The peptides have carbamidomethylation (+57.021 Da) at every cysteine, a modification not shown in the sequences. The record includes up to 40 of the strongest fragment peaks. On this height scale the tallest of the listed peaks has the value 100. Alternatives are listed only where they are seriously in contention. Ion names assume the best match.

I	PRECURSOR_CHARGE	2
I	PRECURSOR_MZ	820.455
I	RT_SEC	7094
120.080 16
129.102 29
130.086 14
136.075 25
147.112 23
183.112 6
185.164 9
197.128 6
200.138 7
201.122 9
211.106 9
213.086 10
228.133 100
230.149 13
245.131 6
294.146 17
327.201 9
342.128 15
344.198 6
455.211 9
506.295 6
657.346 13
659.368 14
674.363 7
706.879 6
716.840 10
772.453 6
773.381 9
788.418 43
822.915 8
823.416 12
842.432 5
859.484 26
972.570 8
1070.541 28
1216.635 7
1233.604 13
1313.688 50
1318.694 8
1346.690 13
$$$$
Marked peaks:
- y1-H2O, 129.10
- y1-NH3, 130.09
- y1, 147.11
- int. IS-H2O, 183.11
- int. VP, 197.13
- a2, 200.14
- int. IS, 201.12
- b2-NH3, 211.11
- int. PD, 213.09
- b2, 228.13
- b3, 327.20
- int. PDE, 342.13
- int. PDEI, 455.21
- y12^2, 657.35
- y6, 659.37
- y13^2, 706.88
- y7, 772.45
- y8, 859.48
- y9, 972.57
- y11, 1216.64
- y12, 1313.69
Call: INVPDEISLGQDVIK [probable]
Mods: none | Intensity explained: 60% | Source protein: Alpha-2-macroglobulin domain-containing protein (LOC115568597, A0A671V1M2) | Residues: 184-198 | Precursor neutral mass: 1638.895 Da | Order taken from the database: I1-N2, D5-E6, G10-I14

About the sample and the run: Source organism: Sparus aurata. Recorded for this sample: material: skin mucus; treatment: hypoxia. The proteins were cleaved with trypsin. Run on Q Exactive.